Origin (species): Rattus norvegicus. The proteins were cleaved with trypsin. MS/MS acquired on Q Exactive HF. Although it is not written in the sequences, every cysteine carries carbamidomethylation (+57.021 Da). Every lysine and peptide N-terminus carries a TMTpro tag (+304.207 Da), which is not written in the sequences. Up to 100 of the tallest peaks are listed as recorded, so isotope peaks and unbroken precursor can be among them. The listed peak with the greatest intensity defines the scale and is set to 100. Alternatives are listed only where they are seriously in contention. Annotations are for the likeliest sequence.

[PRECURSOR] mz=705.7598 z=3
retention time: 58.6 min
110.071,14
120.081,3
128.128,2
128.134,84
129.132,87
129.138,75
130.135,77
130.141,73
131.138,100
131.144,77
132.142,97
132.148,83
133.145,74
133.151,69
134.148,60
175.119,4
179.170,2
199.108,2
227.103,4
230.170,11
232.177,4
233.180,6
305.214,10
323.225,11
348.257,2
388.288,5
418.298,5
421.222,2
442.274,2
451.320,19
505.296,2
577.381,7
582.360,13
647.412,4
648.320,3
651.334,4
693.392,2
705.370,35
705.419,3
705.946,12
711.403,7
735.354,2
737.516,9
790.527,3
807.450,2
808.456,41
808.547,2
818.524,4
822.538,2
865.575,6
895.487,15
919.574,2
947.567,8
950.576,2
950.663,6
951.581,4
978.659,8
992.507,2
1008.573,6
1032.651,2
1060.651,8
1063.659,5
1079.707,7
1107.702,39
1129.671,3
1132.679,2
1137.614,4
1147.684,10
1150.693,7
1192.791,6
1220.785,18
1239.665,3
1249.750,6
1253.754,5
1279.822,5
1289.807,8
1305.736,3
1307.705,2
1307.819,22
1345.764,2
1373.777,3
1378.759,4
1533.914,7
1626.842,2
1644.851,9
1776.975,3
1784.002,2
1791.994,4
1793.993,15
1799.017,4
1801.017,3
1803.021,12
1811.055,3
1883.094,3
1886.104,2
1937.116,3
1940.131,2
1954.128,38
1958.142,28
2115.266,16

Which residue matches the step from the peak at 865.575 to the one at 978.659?
The peaks are 113.084 apart, matching leucine or isoleucine (L/I) with residue mass 113.084.

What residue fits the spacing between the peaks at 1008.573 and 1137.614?
Difference 129.041, in line with glutamate (E) (residue mass 129.043).

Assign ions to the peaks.
451.320 y1 +K
582.360 y2 +M
711.403 y3 +E
808.456 y4 +P
895.487 y5 +S
1008.573 y6 +L
1137.614 y7 +E
1378.759 y10 +AGL
737.516 b1 +K
808.547 b2 +A
865.575 b3 +G
978.659 b4 +L
1107.702 b5 +E
1220.785 b6 +L
1307.819 b7 +S
1533.914 b9 +PE
693.392 y3-H2O
1289.807 b7-H2O
950.663 a4
1079.707 a5
1192.791 a6
1279.822 a7
2115.266 precursor
305.214 tag ion
128.128 reporter
128.134 reporter
129.132 reporter
129.138 reporter
130.135 reporter
130.141 reporter
131.138 reporter
131.144 reporter
132.142 reporter
132.148 reporter
133.145 reporter
133.151 reporter
134.148 reporter

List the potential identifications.
KAGLELSPEMK
Match confidence: almost certain

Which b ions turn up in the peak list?
b1, b2, b3, b4, b5, b6, b7 and b9.

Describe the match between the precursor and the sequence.
Since the calculated m/z is 705.7603, the error works out to -0.7 ppm.

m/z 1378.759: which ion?
m/z 1378.759 represents y10, namely the last 10 residues (AGLELSPEMK), charge 1+.